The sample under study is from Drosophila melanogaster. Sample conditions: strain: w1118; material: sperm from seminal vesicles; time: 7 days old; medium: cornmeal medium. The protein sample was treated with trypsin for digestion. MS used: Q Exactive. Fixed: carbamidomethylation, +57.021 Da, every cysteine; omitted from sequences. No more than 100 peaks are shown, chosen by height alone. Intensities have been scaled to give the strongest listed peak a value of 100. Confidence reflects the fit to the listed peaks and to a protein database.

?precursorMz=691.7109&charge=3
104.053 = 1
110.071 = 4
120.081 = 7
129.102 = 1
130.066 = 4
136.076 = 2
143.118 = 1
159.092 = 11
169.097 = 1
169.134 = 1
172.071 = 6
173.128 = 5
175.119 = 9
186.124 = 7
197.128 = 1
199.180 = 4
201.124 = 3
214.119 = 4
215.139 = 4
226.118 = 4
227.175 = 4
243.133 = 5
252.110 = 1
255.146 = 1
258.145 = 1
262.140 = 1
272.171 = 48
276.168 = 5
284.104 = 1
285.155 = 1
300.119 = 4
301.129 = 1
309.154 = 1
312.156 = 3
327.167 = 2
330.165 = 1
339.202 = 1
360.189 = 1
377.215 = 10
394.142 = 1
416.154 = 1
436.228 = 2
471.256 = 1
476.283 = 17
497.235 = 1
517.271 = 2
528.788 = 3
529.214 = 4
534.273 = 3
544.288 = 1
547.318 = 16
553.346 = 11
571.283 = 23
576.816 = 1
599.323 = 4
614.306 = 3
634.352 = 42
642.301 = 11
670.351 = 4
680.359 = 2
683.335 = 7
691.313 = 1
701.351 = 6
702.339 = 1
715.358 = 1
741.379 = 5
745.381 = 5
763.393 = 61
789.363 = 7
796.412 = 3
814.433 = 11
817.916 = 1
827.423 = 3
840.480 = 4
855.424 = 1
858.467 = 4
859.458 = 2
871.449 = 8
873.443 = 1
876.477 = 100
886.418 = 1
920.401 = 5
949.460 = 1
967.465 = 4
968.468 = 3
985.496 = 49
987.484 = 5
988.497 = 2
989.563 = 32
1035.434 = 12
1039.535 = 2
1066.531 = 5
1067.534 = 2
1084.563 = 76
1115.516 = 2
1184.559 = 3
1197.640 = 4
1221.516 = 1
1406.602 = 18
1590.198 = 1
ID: VPTQSTSIGNVILESAVTTR, 99%
Formula: C88H153N25O32
Calculated mass: 2072.1113 Da
Precursor error: -0.2 ppm
Intensity explained: 67%
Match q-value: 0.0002
Source protein: Terribly reduced optic lobes, isoform BD (trol, A0ACD4DAU3)
Protein positions: 2569-2588
Stretches of unproven order: V1-P2, T3-T6
Matched peaks: y1 175.119; y2 276.168; y3 377.215; y4 476.283; y5 547.318; y6 634.352; y7 763.393; y8 876.477; y9 989.563; b2 197.128; b6 614.306; b7 701.351; b8 814.433; b9 871.449; b10 985.496; b11 1084.563; b12 1197.640; y3-NH3 360.189; y7-H2O 745.381; y8-H2O 858.467; y8-NH3 859.458; b7-H2O 683.335; b8-H2O 796.412; a2 169.134; int. GN 172.071; int. SI-CO 173.128; int. NV-CO 186.124; int. IL-CO 199.180; int. SI 201.124; int. NV 214.119; int. LE-CO 215.139; int. IL 227.175; int. LE 243.133; int. SIG 258.145; int. IGN 285.155; int. PTQ-H2O 309.154; int. LES-H2O 312.156; int. PTQ 327.167; int. LES 330.165
Apparently also in the isolation window: HNNYIFMDWNAVPSDPR (3+, m/z 692.65): b2 252.110; y2 272.171; b4 529.214; y5 571.283; b5 642.301; y6 670.351; b6 789.363; b8 1035.434; b9 1221.516; b11 1406.602